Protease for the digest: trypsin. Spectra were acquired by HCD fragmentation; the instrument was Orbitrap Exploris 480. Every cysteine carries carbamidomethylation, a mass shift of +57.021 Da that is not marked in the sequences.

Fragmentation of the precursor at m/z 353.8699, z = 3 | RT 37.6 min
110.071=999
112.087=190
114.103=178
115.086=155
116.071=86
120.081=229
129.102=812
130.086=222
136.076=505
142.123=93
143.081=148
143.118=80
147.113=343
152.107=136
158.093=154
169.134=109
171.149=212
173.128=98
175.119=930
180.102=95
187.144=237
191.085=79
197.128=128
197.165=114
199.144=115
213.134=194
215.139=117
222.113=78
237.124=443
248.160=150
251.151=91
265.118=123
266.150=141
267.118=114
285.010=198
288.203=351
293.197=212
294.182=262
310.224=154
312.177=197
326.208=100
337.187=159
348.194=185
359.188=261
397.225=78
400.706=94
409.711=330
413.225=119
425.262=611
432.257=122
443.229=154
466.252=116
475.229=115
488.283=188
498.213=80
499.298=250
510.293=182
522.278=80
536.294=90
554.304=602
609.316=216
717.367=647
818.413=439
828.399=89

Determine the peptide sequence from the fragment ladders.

The precursor, m/z 353.8699 with charge state 3+, has neutral mass 1058.588 Da.

Take water plus a proton (19.018) as the start and read the y series from the C-terminus:
y1 175.119: +156.101 = R
y2 288.203: +113.084 = L/I
y3 425.262: +137.059 = H
y4 554.304: +129.042 = E
y5 717.367: +163.063 = Y
y6 818.413: +101.046 = T
MH+ minus the last y ion: 241.18 = a gap that fits K + L/I (order open)

These singly charged ions give only part of the sequence: [241.18 Da]TYEHLR. L = Leu or Ile.

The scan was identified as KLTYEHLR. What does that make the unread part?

KL weighs 241.179, for the gap of 241.18.
Calculated mass 1058.587 Da; observed 1058.588 Da.

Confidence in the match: firm
Annotated peaks: 110.07: imm. H, 112.09: imm. R-NH3, 136.08: imm. Y, 158.09: y1-NH3, 175.12: y1, 187.14: int LT-CO, 197.13: int LT-H2O, 213.13: y3 2+, 215.14: int LT, 237.12: int TY-CO, 251.15: int HL, 265.12: int TY, 288.20: y2, 326.21: b3-NH3, 348.19: prec-NH3 3+, 359.19: y5 2+, 400.71: y6-H2O 2+, 409.71: y6 2+, 425.26: y3, 466.25: y7 2+, 488.28: b4-H2O, 536.29: y4-H2O, 554.30: y4, 717.37: y5, 818.41: y6